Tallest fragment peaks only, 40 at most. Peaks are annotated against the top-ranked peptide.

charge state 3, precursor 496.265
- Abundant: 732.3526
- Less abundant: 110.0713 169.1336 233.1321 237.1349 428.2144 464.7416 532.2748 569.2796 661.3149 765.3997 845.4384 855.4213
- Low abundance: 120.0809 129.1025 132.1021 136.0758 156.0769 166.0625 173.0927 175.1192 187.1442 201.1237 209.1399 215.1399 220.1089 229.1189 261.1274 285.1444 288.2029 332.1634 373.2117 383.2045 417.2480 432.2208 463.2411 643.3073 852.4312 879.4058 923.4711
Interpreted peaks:
immonium H	110.0713
y1	175.1192
a2	209.1399
b2	237.1349
y5^2+	285.1444
y7^2+	383.2045
y4	432.2208
y13^3+	463.2411
y5	569.2796
y7	765.3997
y8	852.4312
y9	923.4711
Likeliest peptide: VHVDIASPVHAGER [0.99]
Elemental formula: C64H103N21O20
Monoisotopic mass: 1485.7688 Da
Measured neutral mass: 1485.773 Da

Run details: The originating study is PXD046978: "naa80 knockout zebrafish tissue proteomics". The sample analysed here came from Danio rerio. Experimental condition: material: gut; genotype: wild type. Proteolysis: trypsin. The mass spectrometer used was Orbitrap Exploris 480, with HCD as the fragmentation method.